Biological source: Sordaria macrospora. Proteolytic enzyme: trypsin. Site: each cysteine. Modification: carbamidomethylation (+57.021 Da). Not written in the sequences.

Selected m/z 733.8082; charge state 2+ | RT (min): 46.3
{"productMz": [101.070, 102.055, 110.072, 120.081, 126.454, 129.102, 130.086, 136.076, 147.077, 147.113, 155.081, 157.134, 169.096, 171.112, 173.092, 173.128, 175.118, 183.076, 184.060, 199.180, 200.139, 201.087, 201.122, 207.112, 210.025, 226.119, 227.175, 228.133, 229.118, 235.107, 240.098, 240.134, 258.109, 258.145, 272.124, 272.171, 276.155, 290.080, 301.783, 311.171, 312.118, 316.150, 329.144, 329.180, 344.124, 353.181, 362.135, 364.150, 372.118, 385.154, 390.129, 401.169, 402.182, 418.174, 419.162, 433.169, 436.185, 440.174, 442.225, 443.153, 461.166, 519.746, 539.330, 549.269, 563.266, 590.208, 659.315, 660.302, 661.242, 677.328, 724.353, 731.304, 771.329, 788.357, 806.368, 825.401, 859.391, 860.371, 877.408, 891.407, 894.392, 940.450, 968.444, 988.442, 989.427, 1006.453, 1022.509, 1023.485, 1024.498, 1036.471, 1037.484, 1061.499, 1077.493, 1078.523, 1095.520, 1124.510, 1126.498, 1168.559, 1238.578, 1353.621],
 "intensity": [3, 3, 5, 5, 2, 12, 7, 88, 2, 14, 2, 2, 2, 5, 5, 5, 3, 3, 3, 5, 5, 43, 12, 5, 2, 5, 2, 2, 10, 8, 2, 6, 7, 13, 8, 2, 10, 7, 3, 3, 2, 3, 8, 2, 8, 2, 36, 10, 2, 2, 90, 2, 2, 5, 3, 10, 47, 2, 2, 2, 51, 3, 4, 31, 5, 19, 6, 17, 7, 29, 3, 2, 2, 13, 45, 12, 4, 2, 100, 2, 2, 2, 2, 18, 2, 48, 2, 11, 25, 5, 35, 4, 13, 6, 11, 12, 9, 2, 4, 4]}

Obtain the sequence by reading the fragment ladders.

Since the precursor at m/z 733.8082 has charge 2+, its neutral mass is 1465.602 Da.

The y ions, taken from the C-terminus, build up from water plus a proton (19.018):
y1 147.113: +128.095 = K
y2 276.155: +129.042 = E
y3 436.185: +160.030 = C(+57.02)
y4 549.269: +113.084 = L/I
y5 677.328: +128.059 = Q
y6 806.368: +129.040 = E
y7 877.408: +71.040 = A
y8 1006.453: +129.045 = E
y9 1077.493: +71.040 = A
Last y ion to MH+: 389.12 = an unresolved gap

Beginning at a proton (1.007), read the b ions from the N-terminus:
b 390.129: +389.122 = an unresolved gap
b 461.166: +71.037 = A
b 590.208: +129.042 = E
b 661.242: +71.034 = A

Partial sequence: <gap 389.122>AEAEQLCEK. Leu and Ile weigh the same, so both are written L.

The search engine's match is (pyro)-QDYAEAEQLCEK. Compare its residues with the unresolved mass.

(pyro)-QDY accounts for the 389.122 gap (calc. 389.122).
Its calculated mass is 1465.603 Da, and the precursor gives 1465.602.

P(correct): 99%
Assignments: 147.113 [y1] | 276.155 [y2] | 436.185 [y3] | 549.269 [y4] | 677.328 [y5] | 806.368 [y6] | 877.408 [y7] | 1006.453 [y8] | 1077.493 [y9] | 390.129 [b3] | 461.166 [b4] | 590.208 [b5] | 661.242 [b6] | 129.102 [y1-H2O] | 130.086 [y1-NH3] | 258.145 [y2-H2O] | 418.174 [y3-H2O] | 419.162 [y3-NH3] | 659.315 [y5-H2O] | 660.302 [y5-NH3] | 788.357 [y6-H2O] | 859.391 [y7-H2O] | 988.442 [y8-H2O] | 989.427 [y8-NH3] | 372.118 [b3-H2O] | 443.153 [b4-H2O] | 362.135 [a3] | 433.169 [a4] | 173.092 [internal-AE-CO] | 183.076 [internal-AE-H2O] | 201.087 [internal-AE] | 207.112 [internal-YA-CO] | 235.107 [internal-YA] | 240.098 [internal-EQ-H2O] | 258.109 [internal-EQ] | 272.124 [internal-AEA] | 290.080 [internal-CE] | 329.144 [internal-AEQ] | 364.150 [internal-YAE] | 401.169 [internal-AEAE] | 402.182 [internal-QLC] | 442.225 [internal-AEQL] | 101.070 [imm. Q] | 102.055 [imm. E] | 136.076 [imm. Y]